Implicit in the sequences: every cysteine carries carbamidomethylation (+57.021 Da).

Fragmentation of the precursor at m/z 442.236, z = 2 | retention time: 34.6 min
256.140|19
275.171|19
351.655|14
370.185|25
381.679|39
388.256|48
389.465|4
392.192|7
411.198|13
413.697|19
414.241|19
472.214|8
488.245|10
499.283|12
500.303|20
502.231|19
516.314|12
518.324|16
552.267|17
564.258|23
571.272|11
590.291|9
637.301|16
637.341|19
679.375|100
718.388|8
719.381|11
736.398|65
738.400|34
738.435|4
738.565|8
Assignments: y6 (679.375); y7 (736.398); y4 (388.256); y3 (275.171); y5-NH3 (499.283); y5 (516.314)
Putative peptide: FGYQLGAK
Reliability: near certain, 99%
Calculated monoisotopic mass: 882.4600 Da; Explained intensity: 39%; Bonds covered: 5 of 7; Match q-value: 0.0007; Precursor neutral mass: 882.457 Da

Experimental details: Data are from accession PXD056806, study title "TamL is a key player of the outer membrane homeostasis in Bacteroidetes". In terms of species, the sample is from Flavobacterium johnsoniae. Sample conditions: medium: CYE medium. Peptides were produced with trypsin as the protease. Source instrument: timsTOF Pro.